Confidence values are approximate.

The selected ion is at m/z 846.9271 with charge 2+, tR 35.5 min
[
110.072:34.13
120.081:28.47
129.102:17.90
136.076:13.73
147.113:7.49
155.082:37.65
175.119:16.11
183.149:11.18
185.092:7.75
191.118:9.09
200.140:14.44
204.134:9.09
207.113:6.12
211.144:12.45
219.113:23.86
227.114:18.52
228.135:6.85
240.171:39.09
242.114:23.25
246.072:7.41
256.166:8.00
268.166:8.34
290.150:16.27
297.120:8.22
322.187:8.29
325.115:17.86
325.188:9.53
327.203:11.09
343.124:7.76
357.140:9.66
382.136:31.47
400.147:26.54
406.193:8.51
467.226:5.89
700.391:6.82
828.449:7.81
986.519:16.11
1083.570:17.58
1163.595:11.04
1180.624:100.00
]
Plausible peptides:
#1 [Carbamyl]-DSPGIPPSAGAHQLFR	99%
Chemical formula: C74H113N23O23 | Theoretical neutral mass: 1691.8380 Da | Mass error: +1.0 ppm | Share of listed intensity explained: 64% | Bond coverage: 10 of 15 | Protein: Ribosomal protein S6 kinase alpha-1 (RPS6KA1, Q15418) | Observed mass: 1691.840 Da
Assignments: Imm-H = 110.072, Imm-F = 120.081, internal PG = 155.082, y1 = 175.119, internal IP-CO = 183.149, internal SP = 185.092, internal IP = 211.144, internal SPG = 242.114, b2 = 246.072, internal PGI = 268.166, y2 = 322.187, b3-H2O = 325.115, b3 = 343.124, b4-H2O = 382.136, b4 = 400.147, y5 = 700.391, y7 = 828.449, y9 = 986.519, y10 = 1083.570, y11-NH3 = 1163.595, y11 = 1180.624

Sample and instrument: Species sampled: Homo sapiens. The sample: clinical group: histologically normal; time: adult; material: monocytes; extract: basic reversed-phase peptide fractionation; method: basic reversed-phase fractionation, LTQ Orbitrap Velos; fraction: 12. Enzyme: trypsin. Peptides were fragmented with HCD.